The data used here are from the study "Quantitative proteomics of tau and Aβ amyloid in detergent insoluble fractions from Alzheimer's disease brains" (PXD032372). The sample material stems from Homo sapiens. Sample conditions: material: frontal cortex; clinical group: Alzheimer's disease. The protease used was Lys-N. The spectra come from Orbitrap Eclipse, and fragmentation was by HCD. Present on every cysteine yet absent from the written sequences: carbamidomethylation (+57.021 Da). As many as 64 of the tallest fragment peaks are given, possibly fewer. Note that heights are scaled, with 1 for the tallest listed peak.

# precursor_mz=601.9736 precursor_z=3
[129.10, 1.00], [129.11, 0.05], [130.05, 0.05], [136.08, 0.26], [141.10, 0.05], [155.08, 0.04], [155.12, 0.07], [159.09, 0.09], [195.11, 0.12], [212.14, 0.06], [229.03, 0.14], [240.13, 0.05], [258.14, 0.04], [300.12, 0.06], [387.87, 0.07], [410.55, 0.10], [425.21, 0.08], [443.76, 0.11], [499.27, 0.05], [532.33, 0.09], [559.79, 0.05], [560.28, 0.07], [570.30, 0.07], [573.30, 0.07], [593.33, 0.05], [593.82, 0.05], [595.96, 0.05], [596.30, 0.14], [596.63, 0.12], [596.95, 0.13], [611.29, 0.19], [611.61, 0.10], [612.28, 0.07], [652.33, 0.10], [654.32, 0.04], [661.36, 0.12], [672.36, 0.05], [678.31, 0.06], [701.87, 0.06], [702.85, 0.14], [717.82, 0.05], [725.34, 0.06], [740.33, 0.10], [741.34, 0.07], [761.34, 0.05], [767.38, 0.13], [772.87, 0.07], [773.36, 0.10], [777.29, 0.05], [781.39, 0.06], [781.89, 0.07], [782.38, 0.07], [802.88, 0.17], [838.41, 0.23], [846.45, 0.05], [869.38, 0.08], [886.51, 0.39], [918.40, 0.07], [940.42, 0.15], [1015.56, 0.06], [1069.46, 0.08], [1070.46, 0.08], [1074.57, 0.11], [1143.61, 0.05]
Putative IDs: {"KAAETCQEPKEFRLP": "99%"}
Chemical formula: C78H126N22O25S
Precursor mass error: +0.3 ppm
Matched intensity: 28%
From protein: NADH dehydrogenase [ubiquinone] 1 alpha subcomplex assembly factor 4 (NDUFAF4, Q9P032)
Observed mass: 1802.899 Da
Order taken from the database: P9-K10, F12-P15
What each peak is:
imm R	129.11
y7^2+	443.76
y4	532.33
parent-NH3^3+	596.30
y10^2+	652.33
y5	661.36
y11^2+	702.85
y12^2+	767.38
y13^2+	802.88
y14^2+	838.41
y7	886.51
b8	918.40
y8	1015.56
y9	1143.61